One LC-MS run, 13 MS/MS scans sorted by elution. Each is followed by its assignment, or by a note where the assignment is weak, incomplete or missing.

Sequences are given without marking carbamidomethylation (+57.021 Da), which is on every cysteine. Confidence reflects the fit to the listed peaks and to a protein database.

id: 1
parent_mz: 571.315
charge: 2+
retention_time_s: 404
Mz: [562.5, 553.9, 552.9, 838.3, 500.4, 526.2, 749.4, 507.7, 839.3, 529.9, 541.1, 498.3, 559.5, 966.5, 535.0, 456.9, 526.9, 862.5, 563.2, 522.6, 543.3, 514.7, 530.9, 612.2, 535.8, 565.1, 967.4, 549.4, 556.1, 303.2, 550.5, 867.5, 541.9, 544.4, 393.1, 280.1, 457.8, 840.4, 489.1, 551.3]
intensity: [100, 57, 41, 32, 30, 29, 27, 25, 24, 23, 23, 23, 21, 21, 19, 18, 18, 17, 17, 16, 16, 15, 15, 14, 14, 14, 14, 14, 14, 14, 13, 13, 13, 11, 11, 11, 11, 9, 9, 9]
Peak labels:
612.2,y5
749.4,y6
862.5,y7
500.4,y8²⁺
280.1,b3
393.1,b4
867.5,b8
562.5,p-H2O²⁺
Assignment: AAHLHSLHQK - 0.99
Elemental formula: C50H80N18O13; Matched intensity: 27%

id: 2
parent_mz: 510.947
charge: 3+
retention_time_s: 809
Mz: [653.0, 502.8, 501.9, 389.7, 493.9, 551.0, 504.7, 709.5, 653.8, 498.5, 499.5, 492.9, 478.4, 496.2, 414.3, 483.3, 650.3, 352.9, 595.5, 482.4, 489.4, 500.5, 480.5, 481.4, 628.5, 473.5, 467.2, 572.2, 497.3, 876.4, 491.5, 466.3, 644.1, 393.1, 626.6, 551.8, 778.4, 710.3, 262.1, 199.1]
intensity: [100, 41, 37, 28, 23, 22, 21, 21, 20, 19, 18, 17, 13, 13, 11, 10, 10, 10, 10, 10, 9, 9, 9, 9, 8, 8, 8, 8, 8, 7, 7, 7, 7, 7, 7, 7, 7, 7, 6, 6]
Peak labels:
572.2,y5
414.3,y8²⁺
498.5,y10²⁺
595.5,y12²⁺
653.0,y13²⁺
709.5,y14²⁺
473.5,y14³⁺
352.9,b7²⁺
480.5,b10²⁺
628.5,b13²⁺
489.4,y10-H2O²⁺
644.1,y13-H2O²⁺
199.1,a2
Assignment: LLDGHPAPASPAKEK - 0.99
Elemental formula: C68H111N19O21; Matched intensity: 37%

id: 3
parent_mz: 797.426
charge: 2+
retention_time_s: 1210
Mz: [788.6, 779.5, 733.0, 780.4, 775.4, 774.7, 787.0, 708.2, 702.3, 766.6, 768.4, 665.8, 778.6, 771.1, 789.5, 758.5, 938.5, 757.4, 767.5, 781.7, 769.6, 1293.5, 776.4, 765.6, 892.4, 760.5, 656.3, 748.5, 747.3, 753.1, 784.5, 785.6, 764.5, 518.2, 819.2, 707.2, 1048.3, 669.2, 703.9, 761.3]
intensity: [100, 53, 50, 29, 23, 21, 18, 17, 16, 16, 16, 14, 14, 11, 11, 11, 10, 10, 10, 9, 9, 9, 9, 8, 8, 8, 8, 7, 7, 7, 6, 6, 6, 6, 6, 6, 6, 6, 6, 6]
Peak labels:
518.2,y6
702.3,y8
938.5,y10
733.0,y14²⁺
656.3,b5
892.4,b7
784.5,y9-NH3
775.4,b6-H2O
788.6,p-H2O²⁺
Assignment: ERELQHVALGGAGTR - 0.90
Elemental formula: C66H112N24O22; Matched intensity: 38%

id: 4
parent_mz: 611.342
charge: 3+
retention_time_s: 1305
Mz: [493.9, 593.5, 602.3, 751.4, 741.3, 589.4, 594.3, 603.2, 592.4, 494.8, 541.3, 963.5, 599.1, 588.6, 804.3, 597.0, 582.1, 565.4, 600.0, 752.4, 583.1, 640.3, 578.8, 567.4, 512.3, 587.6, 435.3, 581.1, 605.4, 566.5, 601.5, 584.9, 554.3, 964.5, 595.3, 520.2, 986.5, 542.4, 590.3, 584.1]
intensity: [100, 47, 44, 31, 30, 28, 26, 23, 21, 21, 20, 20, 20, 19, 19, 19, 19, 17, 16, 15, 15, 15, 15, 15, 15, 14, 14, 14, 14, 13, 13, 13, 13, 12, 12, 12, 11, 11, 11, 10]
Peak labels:
512.3,y4
640.3,y5
741.3,y6
751.4,b7
963.5,b9
597.0,b11²⁺
605.4,p-H2O³⁺
752.4,b7 iso1
964.5,b9 iso1
Assignment: LPRPSSLPDKTQLHSR - 0.90
Elemental formula: C79H134N26O24; Matched intensity: 21%

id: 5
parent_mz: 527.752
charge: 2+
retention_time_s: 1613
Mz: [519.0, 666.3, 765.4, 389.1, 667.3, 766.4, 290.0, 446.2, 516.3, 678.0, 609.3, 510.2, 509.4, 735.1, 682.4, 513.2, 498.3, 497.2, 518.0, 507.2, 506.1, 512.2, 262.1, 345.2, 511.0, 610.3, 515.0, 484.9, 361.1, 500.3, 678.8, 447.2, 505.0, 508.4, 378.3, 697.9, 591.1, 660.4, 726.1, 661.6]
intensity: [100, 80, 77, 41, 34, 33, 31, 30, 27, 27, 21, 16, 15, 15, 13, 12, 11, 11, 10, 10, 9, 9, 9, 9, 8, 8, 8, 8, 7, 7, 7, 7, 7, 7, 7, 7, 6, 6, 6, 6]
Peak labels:
345.2,y3
446.2,y4
609.3,y5
666.3,y6
765.4,y7
290.0,b2
389.1,b3
591.1,b5-H2O
262.1,a2
361.1,a3
519.0,p-H2O²⁺
447.2,y4 iso1
610.3,y5 iso1
667.3,y6 iso1
766.4,y7 iso1
Assignment: CEVGYTGLR - 0.99
Elemental formula: C44H71N13O15S; Matched intensity: 65%

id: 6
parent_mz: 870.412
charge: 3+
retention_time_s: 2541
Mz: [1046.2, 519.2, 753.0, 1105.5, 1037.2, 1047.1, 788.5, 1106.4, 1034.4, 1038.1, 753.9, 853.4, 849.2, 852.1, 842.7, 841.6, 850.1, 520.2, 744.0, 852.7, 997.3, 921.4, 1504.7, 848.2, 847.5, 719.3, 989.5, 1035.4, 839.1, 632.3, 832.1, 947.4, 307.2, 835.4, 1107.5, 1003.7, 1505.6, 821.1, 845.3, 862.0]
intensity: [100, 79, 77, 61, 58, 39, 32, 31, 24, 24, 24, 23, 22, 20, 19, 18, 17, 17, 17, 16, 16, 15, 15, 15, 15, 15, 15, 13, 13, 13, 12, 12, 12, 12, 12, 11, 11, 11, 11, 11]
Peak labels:
307.2,y2
519.2,y4
632.3,y5
719.3,y6
947.4,y8
1504.7,y14
753.0,y14²⁺
845.3,y16²⁺
921.4,b10
1105.5,b12
832.1,b18²⁺
989.5,b21²⁺
1046.2,b22²⁺
744.0,y14-H2O²⁺
1037.2,b22-H2O²⁺
788.5,y15²⁺ or b17²⁺
1034.4,y9 or b11
520.2,y4 iso1
1106.4,b12 iso1
1505.6,y14 iso1
Assignment: NTGGKGGDYALAPGSQTSDLSLPDCK - 0.90
Elemental formula: C108H173N31O42S; Matched intensity: 64%

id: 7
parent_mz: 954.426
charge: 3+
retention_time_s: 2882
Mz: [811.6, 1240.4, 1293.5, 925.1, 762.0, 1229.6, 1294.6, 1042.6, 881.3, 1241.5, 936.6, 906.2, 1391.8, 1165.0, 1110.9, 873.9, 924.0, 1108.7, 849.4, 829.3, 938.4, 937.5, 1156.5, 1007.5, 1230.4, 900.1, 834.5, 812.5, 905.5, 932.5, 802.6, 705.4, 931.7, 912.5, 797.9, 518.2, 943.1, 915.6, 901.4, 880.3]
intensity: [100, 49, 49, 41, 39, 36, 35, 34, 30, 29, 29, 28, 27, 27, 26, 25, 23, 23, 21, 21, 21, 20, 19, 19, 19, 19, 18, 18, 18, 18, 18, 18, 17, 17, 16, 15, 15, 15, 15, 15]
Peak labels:
1240.4,y10
705.4,b14²⁺
762.0,b15²⁺
811.6,b16²⁺
912.5,b18²⁺
1042.6,b20²⁺
1165.0,b22²⁺
1229.6,b23²⁺
1293.5,b24²⁺
905.5,b25³⁺
802.6,b16-H2O²⁺
1241.5,y10 iso1
Assignment: SSHSGPAEATEKNILVSDMEMNEQQE - 0.90
Elemental formula: C115H185N33O48S2; Matched intensity: 42%

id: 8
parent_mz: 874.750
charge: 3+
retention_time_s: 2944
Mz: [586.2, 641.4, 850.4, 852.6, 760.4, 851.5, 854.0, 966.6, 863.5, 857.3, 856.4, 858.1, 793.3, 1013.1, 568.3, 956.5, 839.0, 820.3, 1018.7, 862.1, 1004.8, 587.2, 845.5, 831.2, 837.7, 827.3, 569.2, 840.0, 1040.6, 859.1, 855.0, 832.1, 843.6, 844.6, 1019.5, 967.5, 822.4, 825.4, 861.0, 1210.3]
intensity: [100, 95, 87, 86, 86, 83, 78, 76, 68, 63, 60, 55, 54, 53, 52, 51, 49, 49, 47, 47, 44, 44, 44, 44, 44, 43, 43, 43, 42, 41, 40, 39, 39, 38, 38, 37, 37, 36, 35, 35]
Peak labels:
760.4,y6
831.2,y7
586.2,b6
861.0,b18²⁺
587.2,b6 iso1
Assignment: NISGTLPGQPVAQDPSGTAAYAYQES - 0.60 or something else - 0.40

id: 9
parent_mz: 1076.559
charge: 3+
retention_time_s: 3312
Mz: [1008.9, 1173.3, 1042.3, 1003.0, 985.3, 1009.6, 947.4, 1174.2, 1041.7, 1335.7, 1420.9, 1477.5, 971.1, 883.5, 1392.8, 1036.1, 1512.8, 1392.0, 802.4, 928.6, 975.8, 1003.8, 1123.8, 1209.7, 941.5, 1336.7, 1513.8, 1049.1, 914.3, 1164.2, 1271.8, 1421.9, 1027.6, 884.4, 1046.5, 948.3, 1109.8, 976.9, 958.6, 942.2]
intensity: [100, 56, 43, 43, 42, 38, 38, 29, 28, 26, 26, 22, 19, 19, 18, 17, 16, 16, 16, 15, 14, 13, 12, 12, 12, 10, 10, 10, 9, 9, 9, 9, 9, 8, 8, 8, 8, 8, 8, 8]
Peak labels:
883.5,y10
802.4,b17²⁺
1123.8,b23²⁺
1173.3,b24²⁺
1392.0,b29²⁺
947.4,b30³⁺
985.3,b31³⁺
1041.7,b33³⁺
1164.2,b24-H2O²⁺
1008.9,b21²⁺ or b32³⁺
884.4,y10 iso1
Assignment: TPSNLSGEGKGPGHSPVPSQTTEVPVGALGIAVS - 0.60 or something else - 0.40

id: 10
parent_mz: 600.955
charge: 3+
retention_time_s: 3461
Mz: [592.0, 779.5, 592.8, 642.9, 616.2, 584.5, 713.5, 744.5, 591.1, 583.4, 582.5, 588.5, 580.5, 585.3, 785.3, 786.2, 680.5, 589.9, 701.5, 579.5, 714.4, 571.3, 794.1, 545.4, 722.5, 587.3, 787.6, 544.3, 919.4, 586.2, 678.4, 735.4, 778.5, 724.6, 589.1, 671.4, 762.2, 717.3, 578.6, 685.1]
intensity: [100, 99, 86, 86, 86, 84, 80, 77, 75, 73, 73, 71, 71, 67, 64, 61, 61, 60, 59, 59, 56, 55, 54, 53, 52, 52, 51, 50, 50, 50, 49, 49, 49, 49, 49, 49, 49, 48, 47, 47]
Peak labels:
713.5,y6
584.5,y10²⁺
779.5,b14²⁺
Assignment: MQDTSASFGYQLDLPK - 0.60 or something else - 0.40

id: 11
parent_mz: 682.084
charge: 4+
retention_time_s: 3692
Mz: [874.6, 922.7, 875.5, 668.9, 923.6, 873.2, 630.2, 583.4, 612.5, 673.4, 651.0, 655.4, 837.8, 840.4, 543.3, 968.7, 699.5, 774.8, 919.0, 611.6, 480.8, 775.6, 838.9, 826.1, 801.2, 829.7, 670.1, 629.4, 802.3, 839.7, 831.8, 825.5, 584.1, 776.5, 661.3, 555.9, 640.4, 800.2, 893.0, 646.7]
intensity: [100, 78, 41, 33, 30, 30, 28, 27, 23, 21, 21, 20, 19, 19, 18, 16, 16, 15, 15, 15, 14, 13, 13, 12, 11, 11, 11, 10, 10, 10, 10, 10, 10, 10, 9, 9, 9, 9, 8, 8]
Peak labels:
543.3,y5
826.1,y15²⁺
874.6,y16²⁺
968.7,y18²⁺
630.2,b6
Assignment: NTAMLVCSTPQFPHGVMDPVPEVAK - 0.90
Elemental formula: C119H189N31O36S3; Matched intensity: 22%

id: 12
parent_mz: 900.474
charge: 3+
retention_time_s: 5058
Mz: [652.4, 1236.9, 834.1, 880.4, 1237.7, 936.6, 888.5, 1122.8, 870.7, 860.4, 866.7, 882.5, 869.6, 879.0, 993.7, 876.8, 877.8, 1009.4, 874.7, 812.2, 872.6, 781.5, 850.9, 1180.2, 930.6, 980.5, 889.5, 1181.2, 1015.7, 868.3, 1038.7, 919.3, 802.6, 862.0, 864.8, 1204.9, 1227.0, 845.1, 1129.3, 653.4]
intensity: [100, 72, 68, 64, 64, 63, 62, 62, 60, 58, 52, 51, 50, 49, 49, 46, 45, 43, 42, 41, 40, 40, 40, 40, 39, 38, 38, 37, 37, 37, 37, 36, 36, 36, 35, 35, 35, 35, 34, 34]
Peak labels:
652.4,y6
781.5,y7
1009.4,y9
888.5,y15²⁺
936.6,y16²⁺
993.7,y17²⁺
1122.8,y20²⁺
1180.2,y21²⁺
1236.9,y22²⁺
653.4,y6 iso1
Assignment: QVLDGNSNPYDVFLKDLEPPIVAR - 0.90
Elemental formula: C122H191N31O38; Matched intensity: 30%

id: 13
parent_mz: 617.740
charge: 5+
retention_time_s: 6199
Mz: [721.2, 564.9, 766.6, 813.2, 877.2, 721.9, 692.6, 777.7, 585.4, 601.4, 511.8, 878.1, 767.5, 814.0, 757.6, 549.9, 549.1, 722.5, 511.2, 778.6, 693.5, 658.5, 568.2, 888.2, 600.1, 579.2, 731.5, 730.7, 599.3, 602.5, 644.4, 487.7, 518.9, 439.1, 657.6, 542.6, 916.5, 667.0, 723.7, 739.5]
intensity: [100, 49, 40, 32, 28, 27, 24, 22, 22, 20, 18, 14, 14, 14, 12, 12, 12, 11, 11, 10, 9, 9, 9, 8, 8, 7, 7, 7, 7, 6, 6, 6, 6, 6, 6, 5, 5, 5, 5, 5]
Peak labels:
644.4,y6
549.9,y11²⁺
692.6,y13²⁺
721.2,y14²⁺
777.7,y15²⁺
813.2,y16²⁺
877.2,y17²⁺
916.5,b8
667.0,b12²⁺
766.6,b14²⁺
757.6,b14-H2O²⁺
Assignment: FFNHLSAVSESIQALGWVALAAKPGPFVK - 0.90
Elemental formula: C147H222N36O37; Matched intensity: 46%

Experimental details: Sample: Mus musculus. Sample conditions: material: pulmonary artery smooth muscle cells; genotype: BMPR2 mutant, PERK conditional knockout; treatment: hypoxia. Digested with trypsin. The mass spectrometer was Orbitrap Fusion ETD. Low-resolution MS/MS; allow 0.5 m/z on fragment masses.